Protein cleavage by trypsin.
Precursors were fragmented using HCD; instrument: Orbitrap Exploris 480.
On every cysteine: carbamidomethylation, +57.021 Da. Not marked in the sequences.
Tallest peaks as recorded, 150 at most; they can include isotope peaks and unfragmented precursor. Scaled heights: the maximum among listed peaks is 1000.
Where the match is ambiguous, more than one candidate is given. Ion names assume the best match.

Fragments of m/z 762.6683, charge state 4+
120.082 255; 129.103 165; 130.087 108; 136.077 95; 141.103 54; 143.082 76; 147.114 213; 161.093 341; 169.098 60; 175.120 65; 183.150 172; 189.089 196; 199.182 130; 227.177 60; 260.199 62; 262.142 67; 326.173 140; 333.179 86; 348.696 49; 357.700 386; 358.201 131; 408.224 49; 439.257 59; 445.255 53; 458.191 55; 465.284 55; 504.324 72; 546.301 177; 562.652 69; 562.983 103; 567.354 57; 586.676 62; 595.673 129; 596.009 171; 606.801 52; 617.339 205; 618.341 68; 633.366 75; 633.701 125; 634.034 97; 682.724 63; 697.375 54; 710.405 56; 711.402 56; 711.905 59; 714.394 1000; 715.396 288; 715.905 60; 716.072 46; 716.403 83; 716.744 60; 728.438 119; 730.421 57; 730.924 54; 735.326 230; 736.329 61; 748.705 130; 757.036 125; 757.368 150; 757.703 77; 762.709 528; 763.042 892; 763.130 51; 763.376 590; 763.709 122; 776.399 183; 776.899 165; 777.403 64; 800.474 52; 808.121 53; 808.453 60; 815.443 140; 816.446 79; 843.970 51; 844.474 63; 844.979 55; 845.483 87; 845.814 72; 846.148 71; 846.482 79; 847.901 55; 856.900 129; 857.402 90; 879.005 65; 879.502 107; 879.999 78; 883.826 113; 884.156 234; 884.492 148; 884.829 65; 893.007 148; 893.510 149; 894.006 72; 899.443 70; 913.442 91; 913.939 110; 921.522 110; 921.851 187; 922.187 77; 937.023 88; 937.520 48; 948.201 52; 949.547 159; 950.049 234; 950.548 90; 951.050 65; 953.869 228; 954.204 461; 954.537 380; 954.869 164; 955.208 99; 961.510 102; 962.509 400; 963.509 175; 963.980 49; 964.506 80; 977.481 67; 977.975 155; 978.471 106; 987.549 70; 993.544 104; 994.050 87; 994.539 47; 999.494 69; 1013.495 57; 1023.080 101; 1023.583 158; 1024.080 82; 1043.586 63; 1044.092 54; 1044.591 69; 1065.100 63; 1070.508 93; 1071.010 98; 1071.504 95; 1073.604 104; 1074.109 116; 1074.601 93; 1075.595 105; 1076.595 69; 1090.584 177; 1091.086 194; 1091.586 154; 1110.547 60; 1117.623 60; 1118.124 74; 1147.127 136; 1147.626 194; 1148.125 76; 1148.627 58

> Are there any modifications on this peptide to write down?
No, there is none to report.

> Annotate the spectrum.
175.120: y1+; 445.255: y4+; 546.301: y5+; 617.339: y6+; 714.394: y7+; 357.700: y7++; 815.443: y8+; 408.224: y8++; 962.509: y9+; 1075.595: y10+; 879.502: y15++; 586.676: y15+++; 993.544: y17++; 1090.584: y19++; 1147.127: y20++; 845.483: y22+++; 883.826: y23+++; 921.522: y24+++; 953.869: y25+++; 189.089: b2+; 1043.586: b18++; 697.375: y7-NH3+; 348.696: y7-H2O++; 161.093: a2+; 326.173: internal PLD; 439.257: internal PLDL; 567.354: internal PLDLK; 120.082: Imm-F; 358.201: y7++ isotope; 618.341: y6+ isotope; 715.396: y7+ isotope; 716.403: y7+ 2nd isotope; 816.446: y8+ isotope; 845.814: y22+++ isotope; 846.148: y22+++ 2nd isotope; 846.482: y22+++ 3rd isotope; 879.999: y15++ isotope; 884.156: y23+++ isotope; 884.492: y23+++ 2nd isotope; 884.829: y23+++ 3rd isotope; 921.851: y24+++ isotope; 922.187: y24+++ 2nd isotope; 954.204: y25+++ isotope; 954.537: y25+++ 2nd isotope; 954.869: y25+++ 3rd isotope; 963.509: y9+ isotope; 964.506: y9+ 2nd isotope; 994.050: y17++ isotope; 1044.092: b18++ isotope; 1044.591: b18++ 2nd isotope; 1076.595: y10+ isotope; 1091.086: y19++ isotope; 1091.586: y19++ 2nd isotope; 1147.626: y20++ isotope; 1148.125: y20++ 2nd isotope; 1148.627: y20++ 3rd isotope

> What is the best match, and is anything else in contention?
TSPLDLKLGHNNWLRQVLFTPATQAAR
Assignment confidence: 99%

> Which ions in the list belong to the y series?
y1, y4, y5, y6, y7, y8, y9, y10, y15, y17, y19, y20, y22, y23, y24 and y25.

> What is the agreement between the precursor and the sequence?
Error in ppm: -0.8 (calculated m/z 762.6689).